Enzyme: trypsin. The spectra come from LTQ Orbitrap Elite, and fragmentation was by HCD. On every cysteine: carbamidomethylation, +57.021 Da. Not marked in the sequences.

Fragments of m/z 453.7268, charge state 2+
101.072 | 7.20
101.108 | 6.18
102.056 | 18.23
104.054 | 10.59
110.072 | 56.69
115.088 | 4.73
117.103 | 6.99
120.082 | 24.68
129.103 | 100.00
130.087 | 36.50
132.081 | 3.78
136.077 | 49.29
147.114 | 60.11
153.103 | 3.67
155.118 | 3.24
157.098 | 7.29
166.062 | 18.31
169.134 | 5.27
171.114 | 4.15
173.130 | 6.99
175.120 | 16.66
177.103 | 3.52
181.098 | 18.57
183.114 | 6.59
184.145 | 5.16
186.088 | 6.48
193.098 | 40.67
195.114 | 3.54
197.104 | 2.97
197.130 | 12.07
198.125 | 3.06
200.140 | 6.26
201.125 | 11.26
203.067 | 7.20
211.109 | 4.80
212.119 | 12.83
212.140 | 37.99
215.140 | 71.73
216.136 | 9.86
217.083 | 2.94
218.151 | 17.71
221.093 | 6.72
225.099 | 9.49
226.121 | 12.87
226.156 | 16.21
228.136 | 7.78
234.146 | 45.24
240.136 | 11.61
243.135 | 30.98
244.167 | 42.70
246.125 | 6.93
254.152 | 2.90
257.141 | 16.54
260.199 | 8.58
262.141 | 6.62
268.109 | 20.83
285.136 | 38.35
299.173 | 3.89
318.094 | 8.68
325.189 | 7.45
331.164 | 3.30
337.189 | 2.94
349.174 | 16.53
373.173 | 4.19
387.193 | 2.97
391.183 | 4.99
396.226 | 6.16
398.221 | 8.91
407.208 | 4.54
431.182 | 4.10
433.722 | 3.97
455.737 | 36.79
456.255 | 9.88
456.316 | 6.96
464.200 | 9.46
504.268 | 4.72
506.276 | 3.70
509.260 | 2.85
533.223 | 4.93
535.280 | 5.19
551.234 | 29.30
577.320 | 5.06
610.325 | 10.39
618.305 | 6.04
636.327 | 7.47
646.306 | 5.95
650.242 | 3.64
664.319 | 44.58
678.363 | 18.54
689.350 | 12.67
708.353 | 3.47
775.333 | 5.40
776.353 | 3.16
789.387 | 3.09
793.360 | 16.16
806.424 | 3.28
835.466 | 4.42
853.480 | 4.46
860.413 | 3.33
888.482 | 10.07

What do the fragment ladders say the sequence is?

Precursor m/z 453.7268, charge 2+, neutral mass 905.439 Da.

y ions in order from the C-terminus, measured from water plus a proton (19.018):
y1 147.114: +128.096 = K
y2 234.146: +87.032 = S
y3 349.174: +115.028 = D
y4 464.200: +115.026 = D
y5 551.234: +87.034 = S
y6 664.319: +113.085 = L/I
y7 793.360: +129.041 = E
Taking the last y ion from MH+ leaves 113.09 = L/I

The matching sequence is LELSDDSK, which has a calculated mass of 905.434 Da. The ladders do not distinguish L from I.

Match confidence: 99%
What each peak is: immonium K (101.108), immonium E (102.056), y1-18 (129.103), y1-17 (130.087), y1 (147.114), a2 (215.140), y2-18 (216.136), y2 (234.146), b2 (243.135), internal SDD (318.094), y3-18 (331.164), y3 (349.174), internal LSDD (431.182), y4 (464.200), y5-18 (533.223), y5 (551.234), y6-18 (646.306), y6 (664.319), y7 (793.360)